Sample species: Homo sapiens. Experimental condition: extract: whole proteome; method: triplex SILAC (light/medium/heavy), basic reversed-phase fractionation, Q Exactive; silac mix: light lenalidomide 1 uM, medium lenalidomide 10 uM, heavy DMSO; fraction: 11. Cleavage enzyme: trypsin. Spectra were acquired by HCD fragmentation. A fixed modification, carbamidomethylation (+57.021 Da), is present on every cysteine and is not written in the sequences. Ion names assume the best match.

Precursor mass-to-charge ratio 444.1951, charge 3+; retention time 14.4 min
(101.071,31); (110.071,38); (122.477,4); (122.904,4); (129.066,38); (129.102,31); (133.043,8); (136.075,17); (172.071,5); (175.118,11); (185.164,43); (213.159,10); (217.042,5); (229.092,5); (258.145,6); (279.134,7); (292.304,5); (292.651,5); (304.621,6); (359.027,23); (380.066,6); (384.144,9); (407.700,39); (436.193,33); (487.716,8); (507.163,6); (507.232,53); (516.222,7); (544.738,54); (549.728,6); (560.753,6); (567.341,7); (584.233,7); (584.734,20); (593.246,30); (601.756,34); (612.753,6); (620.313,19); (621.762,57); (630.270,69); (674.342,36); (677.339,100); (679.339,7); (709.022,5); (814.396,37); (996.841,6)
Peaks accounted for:
175.12: y1 +R
436.19: y3 +TC
507.23: y4 +A
620.31: y5 +L
677.34: y6 +G
814.40: y7 +H
407.70: y7++
487.72: y8++ +C
516.22: y9++ +G
544.74: y10++ +G
601.76: y11++ +N
630.27: y12++ +G
129.07: b2 +AG
593.25: y11-NH3++
621.76: y12-NH3++
101.07: a2
172.07: internal-GN
229.09: internal-GNG
110.07: imm(H)
133.04: imm(C(cam))
Rank 1: AGNGGCHGLATCR
ID confidence: 99%
Mods: only the fixed ones
Calculated monoisotopic mass: 1329.5666 Da
Precursor mass error: -2.4 ppm
Matched intensity: 70%
Cleavages seen: 11 of 12
From protein: Stabilin-1 (STAB1, Q9NY15)
Organism: Homo sapiens
Measured neutral mass: 1329.563 Da
Order not fixed by the main ion series: T11-C12